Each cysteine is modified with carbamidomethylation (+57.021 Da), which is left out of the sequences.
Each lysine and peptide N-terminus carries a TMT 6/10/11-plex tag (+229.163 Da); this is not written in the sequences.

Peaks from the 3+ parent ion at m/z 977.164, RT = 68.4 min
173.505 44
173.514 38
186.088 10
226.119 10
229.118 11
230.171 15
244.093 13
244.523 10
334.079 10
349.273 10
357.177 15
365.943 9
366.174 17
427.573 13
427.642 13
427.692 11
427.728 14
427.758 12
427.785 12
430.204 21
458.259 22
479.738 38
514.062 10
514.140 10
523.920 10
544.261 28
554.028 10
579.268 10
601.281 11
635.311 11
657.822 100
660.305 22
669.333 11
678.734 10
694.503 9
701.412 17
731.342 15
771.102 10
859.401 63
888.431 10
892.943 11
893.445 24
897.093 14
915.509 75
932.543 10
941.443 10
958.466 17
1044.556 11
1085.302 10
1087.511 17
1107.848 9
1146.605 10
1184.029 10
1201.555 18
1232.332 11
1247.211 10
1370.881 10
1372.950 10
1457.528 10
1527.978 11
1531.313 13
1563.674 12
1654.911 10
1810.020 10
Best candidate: GDEEAQVENLITANATEPQKAEN
Confidence: very likely, 90%
Calculated monoisotopic mass: 2928.4718 Da
Explained intensity: 29%
Cleavages seen: 8 of 22
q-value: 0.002
Taxon: Homo sapiens
Termini: one end was not made by the enzyme
Ion assignments: 230.171 [whole tag]; 244.093 [y_2-H2O+]; 357.177 [internal QVE]; 458.259 [y_6++]; 660.305 [b_4+]; 731.342 [b_5+]; 859.401 [b_6+]; 915.509 [y_6+]; 941.443 [b_7-NH3+]; 958.466 [b_7+]; 1044.556 [y_7+]; 1087.511 [b_8+]; 1201.555 [b_9+]

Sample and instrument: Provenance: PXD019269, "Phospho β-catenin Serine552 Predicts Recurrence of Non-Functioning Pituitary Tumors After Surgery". The sample material stems from Homo sapiens. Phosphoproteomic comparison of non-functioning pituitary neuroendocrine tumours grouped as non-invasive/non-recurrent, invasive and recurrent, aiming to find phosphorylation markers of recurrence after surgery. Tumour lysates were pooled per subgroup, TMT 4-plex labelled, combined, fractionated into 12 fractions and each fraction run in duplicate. Experimental condition: material: pituitary tumour tissue; clinical group: non-functioning pituitary tumour; extract: TiO2 phosphopeptide enrichment; tmt channels: non-invasive/non-recurrent (126), invasive (127, 129), recurrent (130); fraction: bRPLC fraction 6. Peptides were generated by digestion with trypsin. Fragmentation was carried out by HCD, with LTQ Orbitrap as the instrument.